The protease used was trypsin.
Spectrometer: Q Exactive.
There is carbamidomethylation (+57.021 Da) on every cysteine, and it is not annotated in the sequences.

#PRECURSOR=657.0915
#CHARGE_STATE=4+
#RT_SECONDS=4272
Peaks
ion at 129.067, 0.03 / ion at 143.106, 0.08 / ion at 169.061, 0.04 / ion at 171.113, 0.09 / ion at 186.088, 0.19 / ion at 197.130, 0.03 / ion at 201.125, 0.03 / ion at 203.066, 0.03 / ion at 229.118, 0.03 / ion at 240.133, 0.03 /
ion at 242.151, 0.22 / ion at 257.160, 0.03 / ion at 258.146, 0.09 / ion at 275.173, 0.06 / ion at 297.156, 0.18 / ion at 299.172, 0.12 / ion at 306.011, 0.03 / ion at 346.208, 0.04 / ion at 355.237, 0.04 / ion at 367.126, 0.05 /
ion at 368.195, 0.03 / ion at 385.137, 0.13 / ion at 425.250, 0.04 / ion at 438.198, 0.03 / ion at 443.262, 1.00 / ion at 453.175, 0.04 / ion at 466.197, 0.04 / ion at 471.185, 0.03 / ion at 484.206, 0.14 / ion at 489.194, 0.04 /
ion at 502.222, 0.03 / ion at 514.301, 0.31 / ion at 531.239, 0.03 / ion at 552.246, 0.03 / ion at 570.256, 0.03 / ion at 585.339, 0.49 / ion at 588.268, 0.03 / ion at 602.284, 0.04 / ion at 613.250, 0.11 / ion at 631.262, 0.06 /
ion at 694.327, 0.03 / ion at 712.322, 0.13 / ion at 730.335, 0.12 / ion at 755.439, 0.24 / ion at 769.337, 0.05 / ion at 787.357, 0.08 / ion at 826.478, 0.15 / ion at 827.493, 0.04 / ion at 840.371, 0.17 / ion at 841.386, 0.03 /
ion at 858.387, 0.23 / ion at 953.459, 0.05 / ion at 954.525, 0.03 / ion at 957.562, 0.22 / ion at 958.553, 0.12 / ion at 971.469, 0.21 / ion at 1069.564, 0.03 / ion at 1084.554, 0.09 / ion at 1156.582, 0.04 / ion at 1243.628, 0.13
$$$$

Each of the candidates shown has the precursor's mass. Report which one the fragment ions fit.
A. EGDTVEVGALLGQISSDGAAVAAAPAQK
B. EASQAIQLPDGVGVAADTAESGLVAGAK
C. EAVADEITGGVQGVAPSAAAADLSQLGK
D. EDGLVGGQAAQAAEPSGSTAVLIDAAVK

(A)

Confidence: confident
Peak labels: [(129.07, "int. GA"), (169.06, "b2-18"), (171.11, "int. LG"), (186.09, "int. GQ"), (201.13, "int. TV"), (203.07, "int. SD"), (229.12, "int. VE"), (240.13, "int. AAP"), (242.15, "int. QI"), (257.16, "y2-18"), (258.15, "y2-17"), (275.17, "y2"), (297.16, "int. PAQ"), (299.17, "int. LGQ"), (346.21, "y3"), (355.24, "int. GALL"), (368.20, "int. APAQ"), (385.14, "b4-18"), (425.25, "y4-18"), (443.26, "y4"), (484.21, "b5-18"), (502.22, "b5"), (514.30, "y5"), (585.34, "y6"), (613.25, "b6-18"), (631.26, "b6"), (712.32, "b7-18"), (730.34, "b7"), (755.44, "y8"), (769.34, "b8-18"), (787.36, "b8"), (826.48, "y9"), (840.37, "b9-18"), (858.39, "b9"), (953.46, "b10-18"), (954.53, "y11"), (971.47, "b10"), (1069.56, "y12"), (1084.55, "b11"), (1156.58, "y13"), (1243.63, "y14")]